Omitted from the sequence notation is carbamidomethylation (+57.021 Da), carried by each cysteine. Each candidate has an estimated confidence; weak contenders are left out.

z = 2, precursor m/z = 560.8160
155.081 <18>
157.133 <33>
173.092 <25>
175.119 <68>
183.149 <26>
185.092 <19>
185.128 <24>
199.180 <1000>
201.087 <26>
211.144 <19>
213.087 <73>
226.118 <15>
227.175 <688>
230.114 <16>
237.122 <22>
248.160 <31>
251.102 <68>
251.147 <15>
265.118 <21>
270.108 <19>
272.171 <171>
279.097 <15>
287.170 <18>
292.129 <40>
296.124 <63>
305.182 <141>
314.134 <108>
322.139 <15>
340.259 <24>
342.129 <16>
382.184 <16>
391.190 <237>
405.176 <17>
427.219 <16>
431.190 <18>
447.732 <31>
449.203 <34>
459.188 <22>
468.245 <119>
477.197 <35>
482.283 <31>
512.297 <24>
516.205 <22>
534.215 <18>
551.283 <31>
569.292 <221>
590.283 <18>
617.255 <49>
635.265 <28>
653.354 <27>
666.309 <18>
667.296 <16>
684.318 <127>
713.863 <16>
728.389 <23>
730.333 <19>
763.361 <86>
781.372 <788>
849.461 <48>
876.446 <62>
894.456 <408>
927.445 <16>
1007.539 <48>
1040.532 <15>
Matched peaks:
199.180 a2
781.372 y7
227.175 b2
894.456 y8
391.190 y7(2+)
569.292 y5
305.182 y3
684.318 y6
468.245 y4
314.134 int(PDT)
763.361 y7-H2O
213.087 int(PD)
296.124 int(PDT-H2O)
876.446 y8-H2O
1007.539 y9
477.197 int(PDTY)
248.160 y2
447.732 y8(2+)
551.283 y5-H2O
635.265 int(PDTYGT)
183.149 int(LP-CO)
340.259 b3
237.122 int(TY-CO)
265.118 int(TY)
185.092 int(PD-CO)
211.144 int(LP)
666.309 y6-H2O
534.215 int(PDTYG)
287.170 y3-H2O
427.219 int(LPDT)
382.184 y7-H2O(2+)
667.296 y6-NH3
322.139 int(TYG)
Rank 1: IILPDTYGTK - very strong
Formula: C52H85N11O16; Calculated mass: 1119.6176 Da; Precursor error: -0.1 ppm; Explained intensity: 83%; Bond coverage: 8 of 9; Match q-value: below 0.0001; Source protein: Nicotinate phosphoribosyltransferase (pncB, Q5LWQ2); Species: Ruegeria pomeroyi; Order taken from the database: T9-K10
Likely also present: APGYLHLQAMDHVAR, charge 3, m/z 560.29; its peaks: y1 175.119, b3 226.118, y4 482.283, y8 927.445, y9 1040.532

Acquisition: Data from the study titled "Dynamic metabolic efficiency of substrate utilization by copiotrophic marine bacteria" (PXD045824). The study's record names Alteromonas macleodii and Ruegeria pomeroyi DSS-3. Digestion: trypsin. The experiment used Orbitrap Fusion as its mass spectrometer.